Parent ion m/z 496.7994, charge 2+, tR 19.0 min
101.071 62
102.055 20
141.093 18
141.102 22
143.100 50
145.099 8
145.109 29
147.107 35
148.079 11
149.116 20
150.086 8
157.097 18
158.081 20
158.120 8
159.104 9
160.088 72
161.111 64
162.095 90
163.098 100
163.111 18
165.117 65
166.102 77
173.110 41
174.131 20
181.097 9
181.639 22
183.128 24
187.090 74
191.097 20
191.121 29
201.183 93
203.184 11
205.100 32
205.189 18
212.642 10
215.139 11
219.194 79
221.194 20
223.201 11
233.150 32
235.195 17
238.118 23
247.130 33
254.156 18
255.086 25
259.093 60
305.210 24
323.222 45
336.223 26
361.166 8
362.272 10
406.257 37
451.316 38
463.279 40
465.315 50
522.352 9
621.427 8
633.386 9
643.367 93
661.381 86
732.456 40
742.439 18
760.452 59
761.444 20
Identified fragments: 102.055 = y1-H2O, 215.139 = y2-H2O, 233.150 = y2, 305.210 = intact tag, 406.257 = b1, 463.279 = b2, 633.386 = a4, 643.367 = b4-H2O, 661.381 = b4, 732.456 = a5, 742.439 = b5-H2O, 760.452 = b5
Peptide: [+304.2054]-TGPTVIT [highly likely, 90%]
Mods: an iTRAQ 8-plex tag on the N-terminus | Calculated mass: 991.5857 Da | Matched intensity: 22% | Backbone bonds with an ion: 4 of 6 | Species: Acanthochromis polyacanthus | Observed mass: 991.584 Da | Stretches of unproven order: P3-T4, I6-T7

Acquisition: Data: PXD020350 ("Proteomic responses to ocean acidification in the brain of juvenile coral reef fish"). The sample is from Acanthochromis polyacanthus. Sample conditions: material: whole brain; time: juvenile, 5 weeks old; extract: protein, tryptic peptides, SCX fractionated; mixed channels: control and elevated CO2 (short-term, long-term, inter-generational) for sensitive and tolerant parental phenotypes. The peptides result from digestion with trypsin. MS/MS acquired on Q Exactive HF.